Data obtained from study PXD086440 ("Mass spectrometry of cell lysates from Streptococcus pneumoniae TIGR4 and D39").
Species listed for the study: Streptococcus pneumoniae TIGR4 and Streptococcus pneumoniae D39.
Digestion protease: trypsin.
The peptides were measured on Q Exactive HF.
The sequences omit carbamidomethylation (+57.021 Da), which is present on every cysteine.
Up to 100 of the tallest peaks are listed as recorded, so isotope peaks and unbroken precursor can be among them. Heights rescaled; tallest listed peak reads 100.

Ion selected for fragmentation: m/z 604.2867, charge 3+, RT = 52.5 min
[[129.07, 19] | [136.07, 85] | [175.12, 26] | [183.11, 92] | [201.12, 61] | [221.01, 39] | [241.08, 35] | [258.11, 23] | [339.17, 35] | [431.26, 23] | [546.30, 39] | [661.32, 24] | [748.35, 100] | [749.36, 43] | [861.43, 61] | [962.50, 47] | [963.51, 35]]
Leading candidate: EVQEAYETLSDDQKR, 90%
Modified residues: none; Elemental formula: C75H119N21O31; Theoretical neutral mass: 1809.8381 Da; Error: +0.1 ppm; Share of listed intensity explained: 74%; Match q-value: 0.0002; Source protein: Chaperone protein DnaJ (dnaJ, P95830); Observed mass: 1809.838 Da; Order taken from the database: E1-E7, D12-K14
Annotated peaks: Y immonium 136.07, y1 175.12, a2 201.12, internal-QE 258.11, b3-H2O 339.17, y4 546.30, y5 661.32, y6 748.35, y6 13C 749.36, y7 861.43, y8 962.50, y8 13C 963.51